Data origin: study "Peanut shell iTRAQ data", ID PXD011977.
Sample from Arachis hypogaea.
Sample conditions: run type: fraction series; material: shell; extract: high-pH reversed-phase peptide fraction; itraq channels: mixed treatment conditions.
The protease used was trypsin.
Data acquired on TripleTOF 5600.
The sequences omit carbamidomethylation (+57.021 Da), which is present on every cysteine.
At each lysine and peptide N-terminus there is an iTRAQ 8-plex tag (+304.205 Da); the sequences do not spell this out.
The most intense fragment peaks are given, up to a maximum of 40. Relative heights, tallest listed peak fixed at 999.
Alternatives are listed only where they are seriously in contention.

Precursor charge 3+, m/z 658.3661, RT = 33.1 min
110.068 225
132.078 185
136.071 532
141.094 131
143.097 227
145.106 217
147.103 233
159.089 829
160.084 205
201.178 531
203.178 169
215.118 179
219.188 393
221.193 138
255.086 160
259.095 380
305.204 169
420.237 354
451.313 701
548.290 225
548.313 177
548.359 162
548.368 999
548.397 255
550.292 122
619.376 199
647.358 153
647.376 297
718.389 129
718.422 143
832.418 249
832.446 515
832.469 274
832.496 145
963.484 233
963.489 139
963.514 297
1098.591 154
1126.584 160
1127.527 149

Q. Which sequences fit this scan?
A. DQVANMYLWPK
ID confidence: 0.99

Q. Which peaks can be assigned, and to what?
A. 159.089 [Imm-W] | 420.237 [b1] | 451.313 [y1] | 548.290 [b2] | 548.368 [y2] | 619.376 [a3] | 647.358 [b3] | 718.389 [b4] | 832.446 [b5] | 963.489 [b6]

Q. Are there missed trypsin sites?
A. It has none.